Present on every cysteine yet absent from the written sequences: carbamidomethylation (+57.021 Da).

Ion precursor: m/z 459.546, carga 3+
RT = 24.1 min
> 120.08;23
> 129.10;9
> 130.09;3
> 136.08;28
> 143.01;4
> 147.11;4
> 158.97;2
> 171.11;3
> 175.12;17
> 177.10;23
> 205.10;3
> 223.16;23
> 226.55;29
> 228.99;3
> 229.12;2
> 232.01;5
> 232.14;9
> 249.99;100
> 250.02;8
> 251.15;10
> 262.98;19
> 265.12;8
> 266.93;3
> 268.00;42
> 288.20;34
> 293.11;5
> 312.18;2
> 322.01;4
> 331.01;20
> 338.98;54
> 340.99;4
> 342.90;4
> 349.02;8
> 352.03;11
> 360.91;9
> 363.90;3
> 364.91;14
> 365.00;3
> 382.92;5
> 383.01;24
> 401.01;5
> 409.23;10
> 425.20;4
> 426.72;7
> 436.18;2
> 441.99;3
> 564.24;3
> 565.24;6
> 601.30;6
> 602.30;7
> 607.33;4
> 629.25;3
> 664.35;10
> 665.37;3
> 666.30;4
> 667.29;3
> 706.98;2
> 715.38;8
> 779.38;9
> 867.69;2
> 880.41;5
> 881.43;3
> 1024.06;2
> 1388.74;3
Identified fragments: 175.12 -> y1 | 312.18 -> y2 | 409.23 -> y3 | 607.33 -> y5 | 664.35 -> y6 | 779.38 -> y7 | 205.10 -> b2 | 177.10 -> a2 | 120.08 -> immonium F | 136.08 -> immonium Y
Possible sequences:
- GFYETDGPTPHR, probability 0.99
Formula: C61H85N17O20; Theoretical neutral mass: 1375.6157 Da; Intensity explained: 18%; Bonds covered: 7 of 11; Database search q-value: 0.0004; Measured neutral mass: 1375.616 Da

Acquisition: The sample under study is from Fomitopsis pinicola. Proteolytic enzyme: trypsin. Acquisition was done on Orbitrap Exploris 480.